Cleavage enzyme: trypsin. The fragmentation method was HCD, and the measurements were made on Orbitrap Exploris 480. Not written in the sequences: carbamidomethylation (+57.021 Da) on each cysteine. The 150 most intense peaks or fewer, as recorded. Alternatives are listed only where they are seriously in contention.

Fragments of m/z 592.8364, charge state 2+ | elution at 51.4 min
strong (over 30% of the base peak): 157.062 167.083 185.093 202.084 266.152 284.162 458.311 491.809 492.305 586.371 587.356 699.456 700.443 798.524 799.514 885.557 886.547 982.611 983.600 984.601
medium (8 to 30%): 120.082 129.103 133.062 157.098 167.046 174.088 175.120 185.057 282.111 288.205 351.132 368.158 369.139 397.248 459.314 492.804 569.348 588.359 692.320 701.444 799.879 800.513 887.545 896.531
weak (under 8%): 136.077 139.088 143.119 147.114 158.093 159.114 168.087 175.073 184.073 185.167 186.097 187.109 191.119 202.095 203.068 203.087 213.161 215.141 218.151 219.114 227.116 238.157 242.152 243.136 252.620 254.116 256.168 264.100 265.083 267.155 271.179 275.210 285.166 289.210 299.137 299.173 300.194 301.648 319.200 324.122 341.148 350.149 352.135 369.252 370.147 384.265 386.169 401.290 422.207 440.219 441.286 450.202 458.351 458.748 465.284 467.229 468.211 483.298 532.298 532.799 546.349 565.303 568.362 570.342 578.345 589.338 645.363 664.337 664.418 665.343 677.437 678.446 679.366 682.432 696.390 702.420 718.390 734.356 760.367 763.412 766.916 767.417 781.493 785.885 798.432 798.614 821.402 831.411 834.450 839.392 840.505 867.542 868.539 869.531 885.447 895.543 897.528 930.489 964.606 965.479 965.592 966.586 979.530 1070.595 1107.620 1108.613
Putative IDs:
* SN[Deamidated]PSVLQGLLR: 75%
* SNPSVLQGLLR picked at isotope +1: 20%
Observed mass: 1183.658 Da
Fragment annotation, assuming the first: {"699.456": "y6", "885.557": "y8", "458.311": "y4", "982.611": "y9", "586.371": "y5", "266.152": "internal PSV-18", "798.524": "y7", "491.809": "y9^2", "284.162": "internal PSV", "175.120": "y1", "185.057": "b2-18", "282.111": "b3-18", "459.314": "y4+i", "397.248": "internal PSVL", "369.139": "b4-18", "288.205": "y2", "569.348": "y5-17", "271.179": "y2-17", "965.592": "y9-17", "483.298": "y9-17^2", "175.073": "a2", "966.586": "y9-17+i", "867.542": "y8-18", "401.290": "y3", "285.166": "internal PSV+i", "267.155": "internal PSV-18+i", "682.432": "y6-17", "203.068": "b2", "964.606": "y9-18", "468.211": "b5-18", "299.173": "internal LQG", "384.265": "y3-17", "158.093": "y1-17", "781.493": "y7-17", "441.286": "y4-17", "289.210": "y2+i", "300.194": "internal SVL"}